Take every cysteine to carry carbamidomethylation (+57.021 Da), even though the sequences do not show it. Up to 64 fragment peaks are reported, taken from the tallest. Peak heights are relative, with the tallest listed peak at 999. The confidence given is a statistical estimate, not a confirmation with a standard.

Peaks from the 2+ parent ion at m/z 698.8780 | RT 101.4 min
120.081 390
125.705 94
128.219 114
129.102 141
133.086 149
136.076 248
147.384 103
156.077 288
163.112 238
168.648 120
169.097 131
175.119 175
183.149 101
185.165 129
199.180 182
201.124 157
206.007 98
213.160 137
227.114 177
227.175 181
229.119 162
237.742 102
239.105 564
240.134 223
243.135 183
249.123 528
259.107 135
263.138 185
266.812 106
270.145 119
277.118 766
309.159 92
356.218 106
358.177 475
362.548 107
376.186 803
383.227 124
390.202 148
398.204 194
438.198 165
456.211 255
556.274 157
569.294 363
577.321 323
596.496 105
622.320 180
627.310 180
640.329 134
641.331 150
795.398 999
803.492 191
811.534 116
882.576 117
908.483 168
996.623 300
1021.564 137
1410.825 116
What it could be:
- EFVLLPAASELAH [0.99]
Modified residues: none | Theoretical neutral mass: 1395.7398 Da | Mass error: +1.2 ppm | Share of listed intensity explained: 57% | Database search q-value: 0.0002 | Neutral mass: 1395.741 Da | Specificity: one end was not made by the enzyme
Annotation:
120.081 390 imm F
125.705 94 none
128.219 114 none
129.102 141 none
133.086 149 none
136.076 248 none
147.384 103 none
156.077 288 y1
163.112 238 none
168.648 120 none
169.097 131 internal-PA
175.119 175 none
183.149 101 none
185.165 129 internal-VL-28
199.180 182 internal-LL-28
201.124 157 none
206.007 98 none
213.160 137 internal-VL
227.114 177 y2
227.175 181 internal-LL
229.119 162 none
237.742 102 none
239.105 564 none
240.134 223 internal-PAA
243.135 183 internal-EL
249.123 528 a2
259.107 135 b2-18
263.138 185 none
266.812 106 none
270.145 119 none
277.118 766 b2
309.159 92 none
356.218 106 none
358.177 475 b3-18
362.548 107 none
376.186 803 b3
383.227 124 none
390.202 148 none
398.204 194 y8(2+)
438.198 165 none
456.211 255 internal-PAASE
556.274 157 y5
569.294 363 internal-PAASEL
577.321 323 none
596.496 105 none
622.320 180 none
627.310 180 y6
640.329 134 none
641.331 150 none
795.398 999 y8
803.492 191 none
811.534 116 none
882.576 117 none
908.483 168 y9
996.623 300 none
1021.564 137 y10
1410.825 116 none

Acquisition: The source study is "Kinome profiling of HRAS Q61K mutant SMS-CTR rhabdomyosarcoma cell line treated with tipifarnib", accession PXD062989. Origin (species): Homo sapiens. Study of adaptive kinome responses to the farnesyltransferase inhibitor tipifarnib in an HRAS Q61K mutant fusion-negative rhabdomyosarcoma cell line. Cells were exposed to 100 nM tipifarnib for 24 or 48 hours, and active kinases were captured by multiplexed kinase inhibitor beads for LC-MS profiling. Experimental condition: strain: SMS-CTR; material: rhabdomyosarcoma cell line; genotype: HRAS Q61K mutant; extract: multiplexed kinase inhibitor bead enrichment. Enzyme: trypsin. Instrument = Q Exactive HF; fragmentation = HCD.